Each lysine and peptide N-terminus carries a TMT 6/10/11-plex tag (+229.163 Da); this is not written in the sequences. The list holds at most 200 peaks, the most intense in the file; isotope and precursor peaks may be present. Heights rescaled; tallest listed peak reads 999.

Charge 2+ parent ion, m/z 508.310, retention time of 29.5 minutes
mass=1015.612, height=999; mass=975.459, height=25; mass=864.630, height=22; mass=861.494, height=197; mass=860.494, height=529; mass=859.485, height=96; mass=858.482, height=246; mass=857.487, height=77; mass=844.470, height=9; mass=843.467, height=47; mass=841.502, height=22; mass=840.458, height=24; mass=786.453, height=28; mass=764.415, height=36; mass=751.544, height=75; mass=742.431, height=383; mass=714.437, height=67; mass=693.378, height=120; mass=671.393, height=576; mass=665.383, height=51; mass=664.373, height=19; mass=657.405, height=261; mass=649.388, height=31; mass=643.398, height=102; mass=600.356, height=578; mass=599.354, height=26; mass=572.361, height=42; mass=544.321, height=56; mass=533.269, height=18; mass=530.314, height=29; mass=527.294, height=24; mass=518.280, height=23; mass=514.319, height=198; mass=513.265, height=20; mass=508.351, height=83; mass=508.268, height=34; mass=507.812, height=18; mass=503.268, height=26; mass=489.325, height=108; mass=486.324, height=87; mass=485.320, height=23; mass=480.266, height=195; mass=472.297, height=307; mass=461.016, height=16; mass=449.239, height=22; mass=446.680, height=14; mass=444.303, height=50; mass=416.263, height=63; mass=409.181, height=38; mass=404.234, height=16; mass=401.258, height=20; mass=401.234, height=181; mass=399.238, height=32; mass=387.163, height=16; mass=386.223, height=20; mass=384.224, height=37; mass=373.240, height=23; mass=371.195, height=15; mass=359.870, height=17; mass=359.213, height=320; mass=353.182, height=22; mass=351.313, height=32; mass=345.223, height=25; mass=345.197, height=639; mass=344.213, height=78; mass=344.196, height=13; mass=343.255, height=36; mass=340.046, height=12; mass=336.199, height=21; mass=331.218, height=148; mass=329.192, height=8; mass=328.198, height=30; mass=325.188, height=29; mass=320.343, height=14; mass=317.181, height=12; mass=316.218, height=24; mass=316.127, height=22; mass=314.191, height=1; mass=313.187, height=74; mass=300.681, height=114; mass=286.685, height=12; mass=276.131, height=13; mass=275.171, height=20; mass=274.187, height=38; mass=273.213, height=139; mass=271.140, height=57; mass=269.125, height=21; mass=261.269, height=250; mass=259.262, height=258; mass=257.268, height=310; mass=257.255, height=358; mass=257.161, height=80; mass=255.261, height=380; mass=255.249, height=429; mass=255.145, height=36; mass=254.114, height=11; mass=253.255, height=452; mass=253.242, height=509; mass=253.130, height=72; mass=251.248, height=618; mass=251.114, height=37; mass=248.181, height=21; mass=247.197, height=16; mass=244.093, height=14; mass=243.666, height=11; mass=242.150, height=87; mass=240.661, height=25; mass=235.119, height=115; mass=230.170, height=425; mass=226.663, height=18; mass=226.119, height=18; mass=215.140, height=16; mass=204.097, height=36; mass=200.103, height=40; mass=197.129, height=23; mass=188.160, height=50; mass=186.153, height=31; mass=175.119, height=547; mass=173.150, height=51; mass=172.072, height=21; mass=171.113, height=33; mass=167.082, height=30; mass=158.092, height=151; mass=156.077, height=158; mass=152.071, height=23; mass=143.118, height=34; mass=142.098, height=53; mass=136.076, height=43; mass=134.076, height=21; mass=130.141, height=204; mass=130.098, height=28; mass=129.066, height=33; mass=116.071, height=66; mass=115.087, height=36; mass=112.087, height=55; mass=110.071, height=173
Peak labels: y1+ +R = 175.119, y2+ +V = 274.187, y3+ +A = 345.223, y4+ +A = 416.263, y5+ +Q = 544.321, y6+ +I = 657.405, b1+ +E = 359.213, b2+ +I = 472.297, b3+ +Q = 600.356, b4+ +A = 671.393, b5+ +A = 742.431, b6+ +V = 841.502, y1-NH3+ = 158.092, y2-NH3+ = 257.161, y3-NH3+ = 328.198, y4-NH3+ = 399.238, y5-NH3+ = 527.294, a1+ = 331.218, a2+ = 444.303, a3+ = 572.361, a4+ = 643.398, a5+ = 714.437, prec+ = 1015.612, internal-AAV = 242.150, internal-QAA = 271.140, internal-IQA = 313.187, internal-IQAA = 384.224, imm. R-NH3 = 112.087, intact tag = 230.170, reporter ion = 130.141, internal-IQA isotope = 314.191
ID: EIQAAVR
Assignment confidence: high, 99%
Mods: only the fixed ones
Chemical formula: C41[13C]4H79N12[15N]O13
Theoretical neutral mass: 1014.6025 Da
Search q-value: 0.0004
From protein: Histone H2B.3, variant 3 (KIW84_064704, A0A9D4WDF0)
Residues: 104-110
Protein's organism: Pisum sativum
Measured neutral mass: 1014.605 Da
Residues whose order the peaks leave open: none

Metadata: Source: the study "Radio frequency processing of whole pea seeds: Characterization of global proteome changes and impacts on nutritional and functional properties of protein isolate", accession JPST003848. Sample from Lathyrus oleraceus subsp. oleraceus. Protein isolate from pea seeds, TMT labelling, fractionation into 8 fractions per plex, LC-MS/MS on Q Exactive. Experimental condition: material: seed protein isolate. Proteolysis: trypsin. MS used: Q Exactive.